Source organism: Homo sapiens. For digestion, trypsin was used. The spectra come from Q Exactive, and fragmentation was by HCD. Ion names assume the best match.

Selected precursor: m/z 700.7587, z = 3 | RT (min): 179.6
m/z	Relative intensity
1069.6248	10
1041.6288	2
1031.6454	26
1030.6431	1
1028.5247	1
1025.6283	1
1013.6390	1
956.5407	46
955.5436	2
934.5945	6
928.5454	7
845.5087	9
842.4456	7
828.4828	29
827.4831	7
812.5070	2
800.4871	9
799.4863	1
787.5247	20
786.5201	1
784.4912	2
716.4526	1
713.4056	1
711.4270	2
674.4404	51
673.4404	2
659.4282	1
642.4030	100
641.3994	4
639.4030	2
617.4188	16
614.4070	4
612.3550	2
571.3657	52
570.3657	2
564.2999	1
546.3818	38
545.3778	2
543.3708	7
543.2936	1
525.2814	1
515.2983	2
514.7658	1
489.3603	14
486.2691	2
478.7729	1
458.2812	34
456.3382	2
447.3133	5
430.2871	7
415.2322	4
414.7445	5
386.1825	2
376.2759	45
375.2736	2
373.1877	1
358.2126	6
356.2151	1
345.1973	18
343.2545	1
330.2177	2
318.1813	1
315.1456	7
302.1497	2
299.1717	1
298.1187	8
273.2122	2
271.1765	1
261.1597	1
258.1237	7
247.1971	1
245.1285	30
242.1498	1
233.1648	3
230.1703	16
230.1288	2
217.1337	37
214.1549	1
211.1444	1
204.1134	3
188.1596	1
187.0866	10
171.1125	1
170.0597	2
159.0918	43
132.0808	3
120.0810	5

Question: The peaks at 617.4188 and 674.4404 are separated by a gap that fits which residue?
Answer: The peaks are 57.0216 apart, matching glycine (G) with residue mass 57.0215.

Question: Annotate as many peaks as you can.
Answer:
376.2759 y1 +K(tmt)
489.3603 y2 +I
546.3818 y3 +G
617.4188 y4 +A
674.4404 y5 +G
787.5247 y6 +L
934.5945 y7 +F
1031.6454 y8 +P
345.1973 b1 +(tmt)-D
458.2812 b2 +L
571.3657 b3 +I
642.4030 b4 +A
828.4828 b5 +W
956.5407 b6 +Q
1069.6248 b7 +I
430.2871 a2
543.3708 a3
614.4070 a4
800.4871 a5
928.5454 a6
1041.6288 a7
171.1125 internal-LG
211.1444 internal-IP
214.1549 internal-QI-CO
217.1337 internal-PF-CO
230.1288 internal-AW-CO
233.1648 internal-FL-CO
242.1498 internal-QI
245.1285 internal-PF
258.1237 internal-AW
261.1597 internal-FL
299.1717 internal-LGAG
315.1456 internal-WQ
318.1813 internal-FLG
358.2126 internal-IPF
386.1825 internal-AWQ
415.2322 internal-PFLG
486.2691 internal-QIPF
525.2814 internal-WQIP
543.2936 internal-PFLGAG
120.0810 imm F
159.0918 imm W
230.1703 intact tag

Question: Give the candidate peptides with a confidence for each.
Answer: (tmt)-DLIAWQIPFLGAGIK(tmt) [confident, 99%]

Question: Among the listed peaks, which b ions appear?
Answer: b1, b2, b3, b4, b5, b6 and b7.

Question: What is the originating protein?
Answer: Dedicator of cytokinesis protein 2 (DOCK2, Q92608), residues 1571 to 1585.

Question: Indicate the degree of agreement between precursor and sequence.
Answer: Error -0.3 ppm vs. calculated m/z 700.7589.

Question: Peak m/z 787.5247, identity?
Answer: The annotation at m/z 787.5247 is y6, which stands for the last 6 residues (LGAGIK), charge 1+.